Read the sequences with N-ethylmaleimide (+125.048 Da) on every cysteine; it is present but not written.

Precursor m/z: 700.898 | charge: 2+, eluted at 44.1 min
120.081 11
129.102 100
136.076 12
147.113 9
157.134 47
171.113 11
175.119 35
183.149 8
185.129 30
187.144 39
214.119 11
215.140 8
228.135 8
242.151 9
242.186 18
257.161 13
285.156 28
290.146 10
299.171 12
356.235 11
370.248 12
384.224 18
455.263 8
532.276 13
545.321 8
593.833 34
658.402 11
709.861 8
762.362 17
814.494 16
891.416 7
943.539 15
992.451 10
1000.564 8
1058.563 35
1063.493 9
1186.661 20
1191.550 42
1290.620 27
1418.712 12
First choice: TIKDEGVIALWR
Confidence: almost certain
PTMs: none | Elemental formula: C64H105N17O18 | Share of listed intensity explained: 29% | Backbone bonds with an ion: 7 of 11 | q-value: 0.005 | Neutral mass: 1399.781 Da | Order taken from the database: T1-I2, G6-V7, A9-W11
Fragment annotation: 187.144 [a2]; 1058.563 [y9]; 175.119 [y1]; 593.833 [y10(2+)]; 1186.661 [y10]; 814.494 [y7]; 943.539 [y8]; 658.402 [y5]; 215.140 [b2]; 545.321 [y4]

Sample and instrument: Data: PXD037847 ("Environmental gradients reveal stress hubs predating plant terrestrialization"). Sample conditions: organism: Mesotaenium endlicherianum; medium: Woods Hole medium; time: 23 days growth; setting: 22 °C, 70-80 µmol photons m-2 s-1. Proteolysis: trypsin. Recorded with HCD fragmentation (instrument: Q Exactive HF).